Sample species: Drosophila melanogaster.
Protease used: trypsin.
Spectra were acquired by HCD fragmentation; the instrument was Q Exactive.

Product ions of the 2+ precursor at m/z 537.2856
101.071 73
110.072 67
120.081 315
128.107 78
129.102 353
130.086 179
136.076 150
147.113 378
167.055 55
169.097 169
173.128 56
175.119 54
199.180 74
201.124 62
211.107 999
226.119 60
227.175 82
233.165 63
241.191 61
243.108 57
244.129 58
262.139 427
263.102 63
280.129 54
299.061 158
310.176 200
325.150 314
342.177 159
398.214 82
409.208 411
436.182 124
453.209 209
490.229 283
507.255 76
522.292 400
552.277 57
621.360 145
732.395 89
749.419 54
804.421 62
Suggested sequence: NINISIDER
Confidence: 80%
Not ruled out: none of these (20%)
Fragment annotation: 175.119 (y1), 211.107 (b2-17), 325.150 (b3-17), 342.177 (b3), 732.395 (y6)